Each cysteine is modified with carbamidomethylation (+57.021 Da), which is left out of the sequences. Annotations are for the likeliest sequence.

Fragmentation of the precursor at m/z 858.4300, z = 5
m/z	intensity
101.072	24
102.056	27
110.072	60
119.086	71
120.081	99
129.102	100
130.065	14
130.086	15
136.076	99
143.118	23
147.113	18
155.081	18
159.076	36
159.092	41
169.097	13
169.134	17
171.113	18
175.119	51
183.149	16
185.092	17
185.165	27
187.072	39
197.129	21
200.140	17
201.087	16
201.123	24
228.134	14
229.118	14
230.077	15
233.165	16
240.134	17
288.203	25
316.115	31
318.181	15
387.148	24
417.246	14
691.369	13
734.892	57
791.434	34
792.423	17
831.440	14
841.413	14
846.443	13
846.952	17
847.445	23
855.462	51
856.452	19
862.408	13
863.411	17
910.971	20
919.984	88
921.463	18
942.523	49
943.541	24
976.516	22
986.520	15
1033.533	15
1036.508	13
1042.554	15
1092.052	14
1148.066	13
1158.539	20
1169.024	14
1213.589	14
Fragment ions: 101.072 = imm. Q, 102.056 = imm. E, 120.081 = imm. F, 136.076 = imm. Y, 159.076 = a2, 159.092 = imm. W, 175.119 = y1, 187.072 = b2, 200.140 = internal NI-CO, 201.087 = internal AE, 201.123 = internal IS, 228.134 = internal NI, 229.118 = internal ID, 230.077 = internal DN, 316.115 = b3, 387.148 = b4, 691.369 = y11++, 734.892 = y12++, 791.434 = y13++, 846.952 = y14-NH3++, 855.462 = y14++, 910.971 = y15-H2O++, 919.984 = y15++, 986.520 = y8-NH3
Putative IDs:
1. DAEAWFNEKSKELTTEIDNNIEQISSYKSEITELRR as its M+1 isotope [85%]
Modifications: none
Calculated mass: 4286.0979 Da
Explained intensity: 49%
Bonds covered: 9 of 35
From protein: Keratin, type I cytoskeletal 10 (KRT10, P13645)
Protein positions: 335-370
Order not fixed by the main ion series: D1-A2, W5-I21, S26-R35

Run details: The biological source of the sample is Homo sapiens. Sample details: material: peripheral blood mononuclear cells; treatment: untreated control; extract: cytoplasmic proteins; method: LC-MS/MS, Q Exactive. The protease here was trypsin. Fragmentation = HCD.